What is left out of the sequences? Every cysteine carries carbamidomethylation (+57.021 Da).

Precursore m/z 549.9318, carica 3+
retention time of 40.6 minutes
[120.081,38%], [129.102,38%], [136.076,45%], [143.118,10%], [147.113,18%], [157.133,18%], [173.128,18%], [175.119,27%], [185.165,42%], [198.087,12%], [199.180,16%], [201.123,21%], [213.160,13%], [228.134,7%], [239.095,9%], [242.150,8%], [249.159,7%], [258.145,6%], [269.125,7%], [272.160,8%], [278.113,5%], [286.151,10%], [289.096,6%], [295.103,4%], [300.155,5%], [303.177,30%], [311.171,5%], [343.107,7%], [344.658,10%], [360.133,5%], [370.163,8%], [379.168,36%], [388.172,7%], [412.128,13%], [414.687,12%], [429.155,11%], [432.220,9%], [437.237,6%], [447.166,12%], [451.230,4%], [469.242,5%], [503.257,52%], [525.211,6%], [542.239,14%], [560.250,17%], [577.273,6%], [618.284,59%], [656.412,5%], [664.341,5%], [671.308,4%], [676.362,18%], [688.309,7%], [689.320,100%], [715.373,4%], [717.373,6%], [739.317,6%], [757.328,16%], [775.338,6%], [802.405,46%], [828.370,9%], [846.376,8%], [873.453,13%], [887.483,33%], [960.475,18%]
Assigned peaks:
173.128 internal SL-CO
175.119 y1+
201.123 internal SL
242.150 internal LQ
272.160 internal ASL
286.151 y2-NH3+
289.096 b2+
300.155 internal IAD
303.177 y2+
343.107 b3-NH3+
360.133 b3+
429.155 b4-H2O+
432.220 y3+
447.166 b4+
503.257 y4+
542.239 b5-H2O+
560.250 b5+
618.284 y5+
671.308 y6-H2O+
688.309 b6+
689.320 y6+
757.328 b7-H2O+
775.338 b7+
802.405 y7+
828.370 b8-H2O+
846.376 b8+
960.475 y9+
Best candidate: QCASLQSAIADAEQR (confident)
Elemental formula: C65H110N22O26S
Cleavages seen: 13 of 14
Observed mass: 1646.774 Da

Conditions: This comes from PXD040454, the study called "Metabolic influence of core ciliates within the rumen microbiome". organism=Capra hircus. Recorded for this sample: material: rumen fluid. Enzymatic digestion was performed using trypsin. What were the spectra measured on? Q Exactive HF.